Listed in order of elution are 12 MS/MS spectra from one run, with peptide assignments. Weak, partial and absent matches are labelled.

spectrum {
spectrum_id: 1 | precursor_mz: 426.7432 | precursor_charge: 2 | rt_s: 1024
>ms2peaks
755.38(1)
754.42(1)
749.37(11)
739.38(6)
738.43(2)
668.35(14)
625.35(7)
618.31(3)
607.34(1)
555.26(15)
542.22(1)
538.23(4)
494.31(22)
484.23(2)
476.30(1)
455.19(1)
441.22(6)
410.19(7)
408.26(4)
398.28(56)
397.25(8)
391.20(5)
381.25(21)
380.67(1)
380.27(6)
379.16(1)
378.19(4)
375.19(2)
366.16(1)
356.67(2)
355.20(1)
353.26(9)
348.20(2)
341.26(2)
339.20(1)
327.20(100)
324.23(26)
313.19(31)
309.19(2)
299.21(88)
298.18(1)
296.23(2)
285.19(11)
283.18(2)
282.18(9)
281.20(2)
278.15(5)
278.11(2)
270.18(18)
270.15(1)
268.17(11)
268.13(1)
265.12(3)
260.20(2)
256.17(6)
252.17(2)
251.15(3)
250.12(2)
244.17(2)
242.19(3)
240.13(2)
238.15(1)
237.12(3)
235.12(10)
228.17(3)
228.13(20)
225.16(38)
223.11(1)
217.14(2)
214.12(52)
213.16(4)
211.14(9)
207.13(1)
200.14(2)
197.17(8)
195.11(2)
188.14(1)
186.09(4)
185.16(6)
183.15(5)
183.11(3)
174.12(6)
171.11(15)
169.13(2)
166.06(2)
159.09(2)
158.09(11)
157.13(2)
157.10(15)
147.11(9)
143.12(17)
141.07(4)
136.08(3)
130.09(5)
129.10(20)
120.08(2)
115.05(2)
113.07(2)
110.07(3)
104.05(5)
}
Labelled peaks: 104.05 Imm-M | 110.07 Imm-H | 115.05 b(2) | 129.10 y(1)-H2O | 130.09 y(1)-NH3 | 147.11 y(1) | 200.14 a(3) | 228.13 b(3) | 242.19 y(2)-H2O | 260.20 y(2) | 397.25 y(3) | 476.30 y(4)-H2O | 494.31 y(4) | 625.35 y(5) | 738.43 y(6)
Call: GGLMPHLK, 90%

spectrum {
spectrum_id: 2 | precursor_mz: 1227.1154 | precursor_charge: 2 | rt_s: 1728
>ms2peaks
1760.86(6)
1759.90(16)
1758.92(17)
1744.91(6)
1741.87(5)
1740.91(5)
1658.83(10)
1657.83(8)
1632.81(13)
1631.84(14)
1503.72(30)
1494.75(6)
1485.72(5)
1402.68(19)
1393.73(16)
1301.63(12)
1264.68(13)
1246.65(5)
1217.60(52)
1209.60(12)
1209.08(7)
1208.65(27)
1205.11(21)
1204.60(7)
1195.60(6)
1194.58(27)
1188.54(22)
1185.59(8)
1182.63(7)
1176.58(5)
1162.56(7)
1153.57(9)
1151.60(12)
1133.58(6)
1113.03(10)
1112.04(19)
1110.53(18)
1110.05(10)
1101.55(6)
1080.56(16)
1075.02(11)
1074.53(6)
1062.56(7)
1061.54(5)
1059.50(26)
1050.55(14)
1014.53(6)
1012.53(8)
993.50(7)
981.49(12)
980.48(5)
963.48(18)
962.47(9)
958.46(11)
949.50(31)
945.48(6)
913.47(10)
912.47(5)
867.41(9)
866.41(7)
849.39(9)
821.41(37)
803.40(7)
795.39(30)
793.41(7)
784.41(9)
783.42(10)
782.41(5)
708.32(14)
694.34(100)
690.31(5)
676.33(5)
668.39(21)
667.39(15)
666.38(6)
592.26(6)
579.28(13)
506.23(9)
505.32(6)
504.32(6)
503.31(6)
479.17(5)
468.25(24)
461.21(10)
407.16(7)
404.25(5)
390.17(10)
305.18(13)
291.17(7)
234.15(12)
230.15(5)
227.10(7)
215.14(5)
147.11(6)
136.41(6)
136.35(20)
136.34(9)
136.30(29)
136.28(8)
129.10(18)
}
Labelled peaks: 129.10 y(1)-H2O | 147.11 y(1) | 215.14 int(TL) | 227.10 int(PE) | 230.15 b(2) | 234.15 y(2) | 305.18 y(3) | 390.17 int(PEY) | 461.21 int(PEYA) | 468.25 y(4) | 579.28 b(5) | 676.33 y(6)-H2O | 690.31 b(6)-H2O | 694.34 y(6) | 708.32 b(6) | 793.41 a(7) | 795.39 y(7) | 803.40 b(7)-H2O | 821.41 b(7) | 949.50 b(8) | 958.46 y(8) | 1050.55 b(9) | 1059.50 y(9) | 1074.53 b(18)²⁺ | 1075.02 y(18)-NH3²⁺ | 1110.05 b(19)²⁺ | 1112.04 y(19)²⁺ | 1133.58 b(10)-H2O | 1151.60 b(10) | 1153.57 b(20)²⁺ | 1188.54 y(10) | 1217.60 precursor-H2O²⁺ | 1264.68 b(11) | 1301.63 y(11) | 1393.73 b(12) | 1402.68 y(12) | 1485.72 y(13)-H2O | 1503.72 y(13) | 1631.84 y(14) | 1657.83 b(14) | 1658.83 b(14)+i | 1741.87 b(15)-NH3 | 1744.91 y(15)
Call: TKGYEELKTTLETYTPEYASK with an M+1 precursor, 99%

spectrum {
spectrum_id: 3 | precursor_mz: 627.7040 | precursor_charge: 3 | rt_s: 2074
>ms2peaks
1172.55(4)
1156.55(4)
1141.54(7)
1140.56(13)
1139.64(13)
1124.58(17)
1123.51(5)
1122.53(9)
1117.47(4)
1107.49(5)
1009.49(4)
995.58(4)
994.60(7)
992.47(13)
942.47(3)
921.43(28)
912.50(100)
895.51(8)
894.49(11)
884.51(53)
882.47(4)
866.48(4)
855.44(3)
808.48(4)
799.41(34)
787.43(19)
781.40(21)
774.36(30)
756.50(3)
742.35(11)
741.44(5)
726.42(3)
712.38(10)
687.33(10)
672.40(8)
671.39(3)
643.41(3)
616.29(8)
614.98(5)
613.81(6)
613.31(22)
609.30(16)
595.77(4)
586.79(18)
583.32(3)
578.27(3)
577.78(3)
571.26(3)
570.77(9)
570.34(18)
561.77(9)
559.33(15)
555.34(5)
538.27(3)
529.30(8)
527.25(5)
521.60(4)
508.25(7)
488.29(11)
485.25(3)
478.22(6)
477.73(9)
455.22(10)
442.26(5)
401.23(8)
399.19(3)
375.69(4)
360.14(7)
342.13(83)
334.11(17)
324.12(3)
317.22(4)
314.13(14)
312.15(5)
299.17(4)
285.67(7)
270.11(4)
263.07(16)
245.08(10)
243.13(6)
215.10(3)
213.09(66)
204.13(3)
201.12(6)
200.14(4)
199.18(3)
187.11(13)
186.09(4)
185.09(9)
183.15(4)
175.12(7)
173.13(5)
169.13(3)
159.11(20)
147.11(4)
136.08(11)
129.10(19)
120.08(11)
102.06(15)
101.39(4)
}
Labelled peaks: 102.06 Imm-E | 129.10 y(1)-H2O | 147.11 y(1) | 159.11 y(3)²⁺ | 187.11 b(2) | 204.13 y(2) | 317.22 y(3) | 488.29 y(5) | 559.33 y(6) | 672.40 y(7) | 741.44 b(7) | 787.43 y(8) | 994.60 b(10) | 1139.64 y(12)
Call: SVLEAKLPGVVDIAGNLGK with an M+1 precursor, 90%

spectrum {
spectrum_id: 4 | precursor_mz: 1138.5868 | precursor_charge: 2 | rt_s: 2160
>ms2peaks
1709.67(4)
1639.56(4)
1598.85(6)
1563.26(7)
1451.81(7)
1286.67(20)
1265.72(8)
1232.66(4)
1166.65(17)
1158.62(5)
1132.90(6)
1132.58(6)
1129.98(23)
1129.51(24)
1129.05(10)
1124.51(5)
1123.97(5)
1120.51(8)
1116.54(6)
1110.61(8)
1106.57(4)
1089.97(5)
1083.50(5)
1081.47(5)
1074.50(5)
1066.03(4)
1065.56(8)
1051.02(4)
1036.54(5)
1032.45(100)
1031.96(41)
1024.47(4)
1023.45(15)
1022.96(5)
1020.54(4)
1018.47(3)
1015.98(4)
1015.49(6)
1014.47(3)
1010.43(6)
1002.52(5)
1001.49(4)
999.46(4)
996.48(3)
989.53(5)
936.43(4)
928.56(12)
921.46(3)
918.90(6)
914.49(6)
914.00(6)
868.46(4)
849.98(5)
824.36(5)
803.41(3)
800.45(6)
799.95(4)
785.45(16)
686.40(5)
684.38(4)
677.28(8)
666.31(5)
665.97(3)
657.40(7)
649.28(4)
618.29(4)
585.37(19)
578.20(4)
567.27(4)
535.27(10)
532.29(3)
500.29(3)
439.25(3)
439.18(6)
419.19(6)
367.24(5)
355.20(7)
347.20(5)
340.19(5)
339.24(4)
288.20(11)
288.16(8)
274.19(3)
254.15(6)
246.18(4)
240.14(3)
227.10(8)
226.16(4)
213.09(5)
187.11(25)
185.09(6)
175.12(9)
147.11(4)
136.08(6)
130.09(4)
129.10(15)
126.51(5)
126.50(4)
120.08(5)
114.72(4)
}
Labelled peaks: 120.08 Imm-F | 129.10 y(1)-H2O | 130.09 y(1)-NH3 | 147.11 y(1) | 246.18 y(2) | 578.20 b(5) | 585.37 y(5) | 677.28 b(6) | 686.40 y(6) | 799.95 y(14)²⁺ | 800.45 y(14)²⁺+i | 824.36 b(7) | 914.00 y(16)²⁺ | 928.56 y(9) | 1010.43 b(8) | 1015.49 b(18)²⁺ | 1129.05 precursor-H2O²⁺ | 1166.65 y(11) | 1265.72 y(12) | 1451.81 y(13) | 1598.85 y(14)
Call: GFEDEVFWVTHGGKTPLEVK with an M+1 precursor, 99%

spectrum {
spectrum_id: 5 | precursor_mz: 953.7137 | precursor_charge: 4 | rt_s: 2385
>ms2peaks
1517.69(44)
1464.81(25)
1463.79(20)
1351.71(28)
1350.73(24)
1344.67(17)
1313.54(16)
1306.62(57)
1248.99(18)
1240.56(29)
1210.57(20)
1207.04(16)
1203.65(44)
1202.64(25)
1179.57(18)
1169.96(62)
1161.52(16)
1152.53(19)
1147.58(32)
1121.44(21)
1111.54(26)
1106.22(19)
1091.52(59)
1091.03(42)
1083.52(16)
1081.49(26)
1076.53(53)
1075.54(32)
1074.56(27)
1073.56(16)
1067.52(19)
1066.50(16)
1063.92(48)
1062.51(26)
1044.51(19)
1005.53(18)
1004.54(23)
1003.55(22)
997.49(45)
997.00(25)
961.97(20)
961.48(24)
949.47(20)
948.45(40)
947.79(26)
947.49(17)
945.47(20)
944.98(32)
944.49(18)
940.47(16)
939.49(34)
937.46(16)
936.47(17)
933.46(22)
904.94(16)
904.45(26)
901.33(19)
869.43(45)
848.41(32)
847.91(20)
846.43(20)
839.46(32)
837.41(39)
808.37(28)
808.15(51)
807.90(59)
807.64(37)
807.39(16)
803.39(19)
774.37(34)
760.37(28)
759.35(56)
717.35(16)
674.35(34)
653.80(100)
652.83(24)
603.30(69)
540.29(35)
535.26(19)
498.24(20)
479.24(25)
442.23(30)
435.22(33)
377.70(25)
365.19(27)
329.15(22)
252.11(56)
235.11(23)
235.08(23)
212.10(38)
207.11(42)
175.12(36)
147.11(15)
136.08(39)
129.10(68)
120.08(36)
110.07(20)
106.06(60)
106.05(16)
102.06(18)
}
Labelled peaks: 102.06 Imm-E | 110.07 Imm-H | 120.08 Imm-F | 136.08 Imm-Y | 175.12 y(1) | 603.30 b(11)²⁺ | 652.83 b(12)²⁺ | 653.80 y(12)²⁺ | 674.35 y(6) | 717.35 b(13)²⁺ | 759.35 y(14)²⁺ | 774.37 b(15)²⁺ | 807.39 y(15)-NH3²⁺ | 807.90 y(15)-NH3²⁺+i | 837.41 y(7) | 846.43 b(8) | 847.91 b(16)²⁺ | 848.41 b(16)²⁺+i | 904.45 b(17)²⁺ | 948.45 y(8)-H2O | 961.48 b(18)²⁺ | 997.00 b(19)²⁺ | 1062.51 b(20)²⁺ | 1076.53 b(10) | 1081.49 y(9) | 1091.03 b(21)²⁺ | 1147.58 b(22)²⁺ | 1152.53 y(10) | 1306.62 y(12) | 1517.69 y(14)
Call: KPGHNNPTMVEVEGGFLNAMGLPNPGADEYAGEIER with an M+1 precursor, 85%

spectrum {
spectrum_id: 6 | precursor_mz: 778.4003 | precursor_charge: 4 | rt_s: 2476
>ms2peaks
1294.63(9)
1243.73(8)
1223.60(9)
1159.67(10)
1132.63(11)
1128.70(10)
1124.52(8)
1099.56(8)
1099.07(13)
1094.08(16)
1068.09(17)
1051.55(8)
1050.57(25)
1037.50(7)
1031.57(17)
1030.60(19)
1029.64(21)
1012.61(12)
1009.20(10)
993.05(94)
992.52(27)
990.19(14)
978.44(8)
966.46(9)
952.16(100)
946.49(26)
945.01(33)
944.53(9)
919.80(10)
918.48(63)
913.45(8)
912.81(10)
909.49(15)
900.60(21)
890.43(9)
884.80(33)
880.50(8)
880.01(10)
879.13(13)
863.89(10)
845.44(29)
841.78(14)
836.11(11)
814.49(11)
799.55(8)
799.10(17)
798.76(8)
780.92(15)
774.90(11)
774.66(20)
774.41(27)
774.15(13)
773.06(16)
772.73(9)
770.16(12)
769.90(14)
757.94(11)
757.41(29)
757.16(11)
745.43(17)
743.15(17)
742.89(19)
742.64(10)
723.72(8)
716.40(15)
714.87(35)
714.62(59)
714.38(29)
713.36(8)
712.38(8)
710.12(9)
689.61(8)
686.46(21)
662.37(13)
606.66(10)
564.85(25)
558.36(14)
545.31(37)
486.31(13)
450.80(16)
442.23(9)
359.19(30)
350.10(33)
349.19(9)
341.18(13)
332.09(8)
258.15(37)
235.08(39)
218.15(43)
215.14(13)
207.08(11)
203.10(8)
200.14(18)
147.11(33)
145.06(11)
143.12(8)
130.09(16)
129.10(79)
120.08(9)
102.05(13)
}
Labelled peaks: 102.05 Imm-E | 120.08 Imm-F | 129.10 y(1)-H2O | 130.09 y(1)-NH3 | 145.06 b(2) | 147.11 y(1) | 200.14 y(2)-H2O | 218.15 y(2) | 258.15 b(3) | 450.80 y(8)²⁺ | 558.36 y(5) | 564.85 y(10)²⁺ | 686.46 y(6) | 716.40 y(13)²⁺ | 780.92 y(14)²⁺ | 799.55 y(7) | 845.44 y(15)²⁺ | 1012.61 y(9)-NH3 | 1128.70 y(10) | 1243.73 y(11)
Call: SGIITEEMKFVAN(+0.98)EEGMDVETLKNLIAK, 70%; SGIITEEMKFVANEEGMDVETLKNLIAK with an M+1 precursor, 20%
A deamidated peptide is hard to tell from a heavier isotope of the unmodified one.

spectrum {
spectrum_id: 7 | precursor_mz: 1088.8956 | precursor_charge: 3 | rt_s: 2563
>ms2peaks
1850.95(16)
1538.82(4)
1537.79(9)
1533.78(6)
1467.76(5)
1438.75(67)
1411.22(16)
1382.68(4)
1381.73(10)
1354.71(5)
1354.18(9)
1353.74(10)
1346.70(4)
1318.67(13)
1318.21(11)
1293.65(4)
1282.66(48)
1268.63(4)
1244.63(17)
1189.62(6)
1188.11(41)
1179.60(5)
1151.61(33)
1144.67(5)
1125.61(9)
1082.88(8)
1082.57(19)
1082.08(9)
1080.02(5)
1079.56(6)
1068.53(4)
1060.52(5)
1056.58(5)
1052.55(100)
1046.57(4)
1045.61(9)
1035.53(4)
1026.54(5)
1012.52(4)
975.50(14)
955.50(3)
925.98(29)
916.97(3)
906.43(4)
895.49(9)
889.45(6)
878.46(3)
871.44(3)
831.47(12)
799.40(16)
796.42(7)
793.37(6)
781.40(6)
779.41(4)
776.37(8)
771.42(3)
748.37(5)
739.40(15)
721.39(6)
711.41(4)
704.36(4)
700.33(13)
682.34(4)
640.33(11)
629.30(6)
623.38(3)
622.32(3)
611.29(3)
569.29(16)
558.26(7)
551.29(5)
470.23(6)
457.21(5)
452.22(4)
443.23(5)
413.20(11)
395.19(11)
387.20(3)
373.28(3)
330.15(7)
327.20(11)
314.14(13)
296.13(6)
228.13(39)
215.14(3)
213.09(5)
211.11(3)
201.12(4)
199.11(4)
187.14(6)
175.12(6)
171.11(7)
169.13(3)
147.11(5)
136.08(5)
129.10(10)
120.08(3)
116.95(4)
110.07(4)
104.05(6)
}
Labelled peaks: 104.05 Imm-M | 120.08 Imm-F | 171.11 a(2) | 175.12 y(1) | 199.11 b(2) | 228.13 int(LGG) | 330.15 b(3) | 443.23 b(4) | 457.21 int(PMLD) | 558.26 b(5) | 611.29 b(6)-H2O | 629.30 b(6) | 739.40 y(14)²⁺ | 748.37 a(7) | 776.37 b(7) | 781.40 y(15)-NH3²⁺ | 799.40 b(15)-NH3²⁺ | 831.47 y(8) | 871.44 b(8)-H2O | 889.45 b(8) | 1045.61 y(10) | 1082.08 y(21)²⁺ | 1082.88 precursor-NH3³⁺ | 1144.67 y(11) | 1179.60 y(23)-NH3²⁺ | 1188.11 y(23)²⁺ | 1244.63 y(24)²⁺ | 1411.22 y(27)²⁺ | 1467.76 y(28)²⁺
Call: TPMLDAFLPDGSRVNATMSDVTLGGNTITIR with an M+1 precursor, 90%

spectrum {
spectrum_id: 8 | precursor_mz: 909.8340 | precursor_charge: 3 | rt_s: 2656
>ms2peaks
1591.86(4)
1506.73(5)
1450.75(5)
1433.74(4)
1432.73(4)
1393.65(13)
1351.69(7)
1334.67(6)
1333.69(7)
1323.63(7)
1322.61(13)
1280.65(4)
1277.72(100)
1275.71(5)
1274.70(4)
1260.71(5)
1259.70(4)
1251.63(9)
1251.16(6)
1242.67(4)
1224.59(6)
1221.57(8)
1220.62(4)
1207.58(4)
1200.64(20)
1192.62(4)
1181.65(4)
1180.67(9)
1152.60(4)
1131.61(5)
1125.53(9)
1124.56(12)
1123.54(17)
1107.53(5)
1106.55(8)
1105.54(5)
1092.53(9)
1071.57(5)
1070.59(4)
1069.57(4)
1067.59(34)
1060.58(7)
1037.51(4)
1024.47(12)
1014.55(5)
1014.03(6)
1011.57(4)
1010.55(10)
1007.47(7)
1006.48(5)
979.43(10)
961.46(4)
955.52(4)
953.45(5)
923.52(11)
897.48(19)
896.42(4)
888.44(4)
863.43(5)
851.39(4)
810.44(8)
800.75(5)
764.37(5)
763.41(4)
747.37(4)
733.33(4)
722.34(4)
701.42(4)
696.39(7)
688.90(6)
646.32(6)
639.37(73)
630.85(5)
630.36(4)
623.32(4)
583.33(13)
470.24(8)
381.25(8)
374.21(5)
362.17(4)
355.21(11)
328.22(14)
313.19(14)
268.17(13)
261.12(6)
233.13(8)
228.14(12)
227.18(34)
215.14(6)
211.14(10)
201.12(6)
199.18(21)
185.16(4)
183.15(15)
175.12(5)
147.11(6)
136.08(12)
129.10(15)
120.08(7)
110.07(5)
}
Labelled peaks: 110.07 Imm-H | 129.10 y(1)-H2O | 136.08 Imm-Y | 147.11 y(1) | 183.15 int(PL-CO) | 199.18 a(2) | 201.12 y(2)-NH3 | 211.14 int(PL) | 215.14 int(LT) | 227.18 b(2) | 228.14 int(NI) | 233.13 int(PY-CO) | 261.12 int(PY) | 268.17 int(AVP) | 328.22 b(3) | 355.21 y(3) | 362.17 int(TPY) | 374.21 int(PYL) | 381.25 int(AVPL) | 470.24 y(4) | 583.33 y(5) | 630.36 y(12)-H2O²⁺ | 630.85 y(12)-NH3²⁺ | 639.37 y(12)²⁺ | 646.32 int(PYLGNT) | 688.90 y(13)²⁺ | 701.42 b(6) | 800.75 y(23)³⁺ | 810.44 y(7) | 897.48 y(8) | 955.52 b(9)-H2O | 1010.55 y(9) | 1014.03 y(20)²⁺ | 1067.59 y(10) | 1070.59 y(21)²⁺ | 1180.67 y(11) | 1200.64 y(23)²⁺ | 1251.16 y(24)²⁺ | 1259.70 y(12)-H2O | 1260.71 y(12)-NH3 | 1277.72 y(12) | 1280.65 b(12) | 1333.69 b(13)-H2O | 1334.67 b(13)-NH3 | 1351.69 b(13) | 1433.74 b(14)-NH3 | 1450.75 b(14) | 1591.86 y(16)
Call: LLTPYLGNTYSGAVPLGLSNILDHAK, 99%

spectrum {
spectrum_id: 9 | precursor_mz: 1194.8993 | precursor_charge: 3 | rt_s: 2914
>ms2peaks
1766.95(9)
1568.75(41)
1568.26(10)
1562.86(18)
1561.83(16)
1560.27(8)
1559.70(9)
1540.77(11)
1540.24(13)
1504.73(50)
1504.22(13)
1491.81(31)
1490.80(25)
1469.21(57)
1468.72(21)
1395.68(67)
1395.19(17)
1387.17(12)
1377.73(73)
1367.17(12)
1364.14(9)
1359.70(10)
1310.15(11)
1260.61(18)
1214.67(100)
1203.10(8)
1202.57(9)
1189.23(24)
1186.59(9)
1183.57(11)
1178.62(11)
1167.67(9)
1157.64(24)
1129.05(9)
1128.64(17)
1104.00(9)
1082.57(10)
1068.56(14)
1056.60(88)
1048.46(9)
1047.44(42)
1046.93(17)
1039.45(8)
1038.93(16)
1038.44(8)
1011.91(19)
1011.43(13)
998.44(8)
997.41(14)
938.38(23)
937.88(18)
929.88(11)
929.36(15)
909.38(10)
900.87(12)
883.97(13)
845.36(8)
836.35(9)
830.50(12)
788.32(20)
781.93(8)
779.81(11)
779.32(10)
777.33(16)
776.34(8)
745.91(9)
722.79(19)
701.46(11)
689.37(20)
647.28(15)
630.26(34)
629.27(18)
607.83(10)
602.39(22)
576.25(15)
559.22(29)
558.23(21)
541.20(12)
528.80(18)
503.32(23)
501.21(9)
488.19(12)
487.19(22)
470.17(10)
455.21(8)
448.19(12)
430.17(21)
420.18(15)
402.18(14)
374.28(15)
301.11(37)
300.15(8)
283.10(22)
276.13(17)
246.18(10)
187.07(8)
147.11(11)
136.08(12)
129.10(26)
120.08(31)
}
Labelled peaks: 120.08 Imm-F | 129.10 y(1)-H2O | 136.08 Imm-Y | 147.11 y(1) | 187.07 b(2) | 246.18 y(2) | 276.13 int(FGA) | 283.10 b(3)-H2O | 300.15 int(LEG) | 301.11 b(3) | 374.28 y(3) | 430.17 b(4)-H2O | 448.19 b(4) | 455.21 int(PEEV) | 487.19 b(5)-H2O | 488.19 b(5)-NH3 | 503.32 y(4) | 528.80 y(9)²⁺ | 558.23 b(6)-H2O | 559.22 b(6)-NH3 | 576.25 b(6) | 602.39 y(5) | 607.83 y(11)²⁺ | 629.27 b(7)-H2O | 630.26 b(7)-NH3 | 647.28 b(7) | 689.37 y(12)²⁺ | 701.46 y(6) | 745.91 y(13)²⁺ | 776.34 b(8)-H2O | 777.33 b(8)-NH3 | 830.50 y(7) | 1047.44 b(11)-NH3 | 1056.60 y(9) | 1157.64 y(10) | 1189.23 precursor-NH3³⁺ | 1214.67 y(11) | 1359.70 y(12)-H2O | 1377.73 y(12) | 1395.19 y(25)²⁺ | 1468.72 y(26)²⁺ | 1469.21 y(26)²⁺+i | 1490.80 y(13) | 1491.81 y(13)+i | 1504.22 y(27)²⁺ | 1561.83 y(14) | 1568.26 y(29)²⁺
Call: EGNFGAAFGNVDENMLEGFALYGTPEEVVEKVK with a sodium ion in place of a proton (+21.982 Da); the site is not settled, 90%

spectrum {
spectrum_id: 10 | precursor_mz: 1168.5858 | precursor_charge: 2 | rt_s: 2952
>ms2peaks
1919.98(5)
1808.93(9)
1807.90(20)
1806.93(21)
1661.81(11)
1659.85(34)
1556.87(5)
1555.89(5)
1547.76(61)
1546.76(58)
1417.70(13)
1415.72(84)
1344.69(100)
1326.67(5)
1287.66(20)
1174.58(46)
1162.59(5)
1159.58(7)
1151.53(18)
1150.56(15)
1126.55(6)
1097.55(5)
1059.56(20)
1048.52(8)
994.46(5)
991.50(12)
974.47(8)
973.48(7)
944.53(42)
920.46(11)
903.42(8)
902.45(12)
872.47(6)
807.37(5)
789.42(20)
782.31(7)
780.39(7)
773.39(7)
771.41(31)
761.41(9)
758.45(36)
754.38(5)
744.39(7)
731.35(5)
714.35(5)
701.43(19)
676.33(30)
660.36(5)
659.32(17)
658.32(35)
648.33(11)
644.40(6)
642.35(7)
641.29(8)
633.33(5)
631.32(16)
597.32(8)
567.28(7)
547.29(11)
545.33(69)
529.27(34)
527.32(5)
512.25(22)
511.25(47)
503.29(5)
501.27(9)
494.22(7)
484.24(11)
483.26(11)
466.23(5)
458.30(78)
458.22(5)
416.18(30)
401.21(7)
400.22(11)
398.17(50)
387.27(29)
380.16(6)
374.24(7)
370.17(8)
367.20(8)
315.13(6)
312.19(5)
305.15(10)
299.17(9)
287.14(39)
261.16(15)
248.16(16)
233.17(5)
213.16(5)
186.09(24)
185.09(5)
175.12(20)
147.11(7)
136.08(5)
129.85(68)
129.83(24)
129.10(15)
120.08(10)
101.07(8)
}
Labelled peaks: 101.07 Imm-Q | 120.08 Imm-F | 129.10 y(1)-H2O | 147.11 y(1) | 185.09 int(SP) | 186.09 int(GQ) | 233.17 int(LF-CO) | 248.16 y(2) | 261.16 int(LF) | 287.14 int(TGQ) | 299.17 int(GQL) | 312.19 int(PLT) | 374.24 int(LFL) | 398.17 b(4)-H2O | 400.22 int(TGQL) | 416.18 b(4) | 458.30 y(4) | 501.27 a(5) | 511.25 b(5)-H2O | 527.32 y(5)-H2O | 529.27 b(5) | 545.33 y(5) | 644.40 y(6) | 658.32 b(6)-H2O | 676.33 b(6) | 701.43 y(7) | 758.45 y(8) | 771.41 b(7)-H2O | 789.42 b(7) | 902.45 b(8)-H2O | 903.42 b(8)-NH3 | 920.46 b(8) | 944.53 y(9) | 973.48 b(9)-H2O | 974.47 b(9)-NH3 | 991.50 b(9) | 1048.52 b(10) | 1059.56 y(10) | 1159.58 precursor-NH3²⁺ | 1174.58 y(11) | 1287.66 y(12) | 1326.67 y(13)-H2O | 1344.69 y(13) | 1415.72 y(14) | 1546.76 y(15) | 1547.76 y(15)+i | 1659.85 y(16) | 1806.93 y(17)
Call: ETGQLFLMAGIDDWGGVSPLTK with an M+1 precursor, 99%

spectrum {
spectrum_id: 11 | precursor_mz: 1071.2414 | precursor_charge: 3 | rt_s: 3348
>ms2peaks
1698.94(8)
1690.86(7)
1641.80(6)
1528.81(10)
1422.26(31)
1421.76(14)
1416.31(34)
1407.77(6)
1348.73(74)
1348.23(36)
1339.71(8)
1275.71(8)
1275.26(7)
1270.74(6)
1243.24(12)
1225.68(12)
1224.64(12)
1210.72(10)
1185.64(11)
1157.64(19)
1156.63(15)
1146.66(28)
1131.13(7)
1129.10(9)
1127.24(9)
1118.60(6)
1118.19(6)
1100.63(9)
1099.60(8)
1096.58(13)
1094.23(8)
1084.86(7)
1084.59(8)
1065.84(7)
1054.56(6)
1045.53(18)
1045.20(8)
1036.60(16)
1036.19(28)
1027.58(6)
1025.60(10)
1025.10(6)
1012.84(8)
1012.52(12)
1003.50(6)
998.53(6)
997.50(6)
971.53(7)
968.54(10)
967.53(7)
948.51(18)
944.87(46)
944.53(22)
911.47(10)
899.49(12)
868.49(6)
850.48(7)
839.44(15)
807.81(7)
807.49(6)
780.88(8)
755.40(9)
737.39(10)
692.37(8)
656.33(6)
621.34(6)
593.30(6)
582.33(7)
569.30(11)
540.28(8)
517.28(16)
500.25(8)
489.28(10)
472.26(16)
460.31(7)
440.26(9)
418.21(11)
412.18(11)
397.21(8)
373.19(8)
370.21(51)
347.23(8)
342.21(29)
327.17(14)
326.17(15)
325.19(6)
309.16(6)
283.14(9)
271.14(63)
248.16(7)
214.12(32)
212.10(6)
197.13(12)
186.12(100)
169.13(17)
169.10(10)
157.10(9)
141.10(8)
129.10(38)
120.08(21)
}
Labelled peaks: 120.08 Imm-F | 129.10 a(2) | 157.10 b(2) | 248.16 y(2) | 271.14 b(3) | 342.21 a(4) | 347.23 y(3) | 370.21 b(4) | 460.31 y(4) | 489.28 a(5) | 500.25 b(5)-NH3 | 517.28 b(5) | 755.40 y(13)-H2O²⁺ | 1156.63 y(10) | 1157.64 y(10)+i
Call: GVNVFPTQIESVLEGIEEIGPHYEIIVTK with an M+1 precursor, 55%; GVNVFPTQ(+0.98)IESVLEGIEEIGPHYEIIVTK, 35%
A deamidated peptide is hard to tell from a heavier isotope of the unmodified one.

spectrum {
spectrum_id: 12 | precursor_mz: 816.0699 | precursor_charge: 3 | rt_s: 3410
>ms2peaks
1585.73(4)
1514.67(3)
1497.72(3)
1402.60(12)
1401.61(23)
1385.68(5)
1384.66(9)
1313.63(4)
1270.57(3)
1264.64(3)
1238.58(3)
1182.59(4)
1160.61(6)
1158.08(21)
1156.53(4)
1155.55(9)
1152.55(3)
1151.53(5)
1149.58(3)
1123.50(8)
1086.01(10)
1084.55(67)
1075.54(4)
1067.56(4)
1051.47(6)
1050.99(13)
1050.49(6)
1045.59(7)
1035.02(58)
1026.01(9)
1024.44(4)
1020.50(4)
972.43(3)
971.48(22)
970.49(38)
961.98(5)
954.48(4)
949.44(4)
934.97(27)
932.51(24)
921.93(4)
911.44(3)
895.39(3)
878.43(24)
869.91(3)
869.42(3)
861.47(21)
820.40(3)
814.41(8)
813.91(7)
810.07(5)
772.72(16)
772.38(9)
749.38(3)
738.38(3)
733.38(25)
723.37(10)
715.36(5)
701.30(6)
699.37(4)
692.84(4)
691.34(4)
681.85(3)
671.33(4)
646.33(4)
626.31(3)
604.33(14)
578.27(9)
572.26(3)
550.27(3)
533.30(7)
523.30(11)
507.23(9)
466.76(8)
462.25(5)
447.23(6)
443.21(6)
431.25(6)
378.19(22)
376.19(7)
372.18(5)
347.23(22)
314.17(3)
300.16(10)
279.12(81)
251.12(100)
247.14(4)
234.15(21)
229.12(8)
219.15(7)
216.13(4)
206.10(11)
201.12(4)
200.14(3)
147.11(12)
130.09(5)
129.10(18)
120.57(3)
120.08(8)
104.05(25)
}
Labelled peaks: none
Call: unassigned

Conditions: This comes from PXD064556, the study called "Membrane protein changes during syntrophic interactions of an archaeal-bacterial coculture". Species listed for the study: Nitratidesulfovibrio vulgaris str. Hildenborough and Methanococcus maripaludis S2. Protein digestion was performed with trypsin. The measurements used Orbitrap Exploris 480 as the mass spectrometer and HCD for fragmentation.